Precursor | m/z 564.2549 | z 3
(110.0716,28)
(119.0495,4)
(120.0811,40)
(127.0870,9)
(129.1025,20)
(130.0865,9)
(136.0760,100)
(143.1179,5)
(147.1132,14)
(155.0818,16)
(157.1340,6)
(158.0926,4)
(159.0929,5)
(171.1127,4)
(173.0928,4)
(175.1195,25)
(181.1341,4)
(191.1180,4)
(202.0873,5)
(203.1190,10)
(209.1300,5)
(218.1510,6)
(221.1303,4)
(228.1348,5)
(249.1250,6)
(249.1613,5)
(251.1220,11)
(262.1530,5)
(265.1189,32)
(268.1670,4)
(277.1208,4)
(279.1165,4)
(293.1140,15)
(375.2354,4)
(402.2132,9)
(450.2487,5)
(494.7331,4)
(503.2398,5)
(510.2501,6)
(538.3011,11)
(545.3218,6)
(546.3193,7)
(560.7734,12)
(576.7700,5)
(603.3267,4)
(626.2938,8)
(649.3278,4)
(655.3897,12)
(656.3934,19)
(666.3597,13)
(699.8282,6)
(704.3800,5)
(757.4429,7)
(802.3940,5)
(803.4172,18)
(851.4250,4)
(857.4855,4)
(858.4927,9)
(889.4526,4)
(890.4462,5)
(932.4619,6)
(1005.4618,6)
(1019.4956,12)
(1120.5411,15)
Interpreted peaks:
mz,ion
175.1195,y_1
262.1530,y_2
375.2354,y_3
538.3011,y_4
666.3597,y_5
803.4172,y_6
402.2132,y_6++
932.4619,y_7
1019.4956,y_8
510.2501,y_8++
1120.5411,y_9
560.7734,y_9++
626.2938,y_10++
699.8282,y_11++
293.1140,b_2
158.0926,y_1-NH3
649.3278,y_5-NH3
265.1189,a_2
249.1250,int. EF-CO
251.1220,int. FM-CO
277.1208,int. EF
279.1165,int. FM
110.0716,imm. H
120.0811,imm. F
136.0760,imm. Y
Interpretation: YEFMTSEHQYISR (confidence 99%)
Elemental formula: C75H107N19O24S | Calculated mass: 1689.7457 Da | Measured neutral mass: 1689.743 Da | Residues whose order the peaks leave open: Y1-E2

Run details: Proteins were proteolysed with trypsin. Ion dissociation was performed by HCD.